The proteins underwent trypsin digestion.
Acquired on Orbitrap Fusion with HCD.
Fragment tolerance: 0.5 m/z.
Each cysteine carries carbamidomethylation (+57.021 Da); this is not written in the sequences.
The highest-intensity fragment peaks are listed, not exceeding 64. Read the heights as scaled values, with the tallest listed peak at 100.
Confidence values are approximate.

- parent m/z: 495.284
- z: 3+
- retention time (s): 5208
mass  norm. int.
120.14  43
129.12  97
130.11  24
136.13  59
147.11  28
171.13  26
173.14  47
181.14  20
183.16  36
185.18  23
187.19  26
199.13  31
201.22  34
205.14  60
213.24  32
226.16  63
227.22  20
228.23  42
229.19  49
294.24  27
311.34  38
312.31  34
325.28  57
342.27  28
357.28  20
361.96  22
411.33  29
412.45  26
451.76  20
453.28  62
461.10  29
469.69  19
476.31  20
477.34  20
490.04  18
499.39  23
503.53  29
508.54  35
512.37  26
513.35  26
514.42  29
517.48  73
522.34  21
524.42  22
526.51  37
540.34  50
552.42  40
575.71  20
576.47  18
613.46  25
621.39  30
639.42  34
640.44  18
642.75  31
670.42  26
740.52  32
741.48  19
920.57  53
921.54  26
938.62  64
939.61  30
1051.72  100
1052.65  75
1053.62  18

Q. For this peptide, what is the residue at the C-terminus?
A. Serine, S.

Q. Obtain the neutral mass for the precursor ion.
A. Taking the proton mass 1.00728 off the m/z and then multiplying by 3 gives 1482.830 Da.

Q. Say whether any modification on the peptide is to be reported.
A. No, none.

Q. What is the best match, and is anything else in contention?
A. KVPQVSTPTLVEVS
Assignment confidence: very high, 99%
Also possible: none

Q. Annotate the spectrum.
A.
205.14 y2 +VS
228.23 b2 +KV
325.28 b3 +P
453.28 b4 +Q
552.42 b5 +V
639.42 b6 +S
740.52 b7 +T
938.62 b9 +PT
469.69 b9(2+)
1051.72 b10 +L
526.51 b10(2+)
187.19 y2-H2O
621.39 b6-H2O
361.96 b7-H2O(2+)
524.42 a5
741.48 b7 isotope
939.61 b9 isotope
1052.65 b10 isotope

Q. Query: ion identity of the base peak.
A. Peak at m/z 1051.72, assigned b10: the first 10 residues (KVPQVSTPTL), charge 1+.

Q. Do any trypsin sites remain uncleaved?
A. 1, located after K1.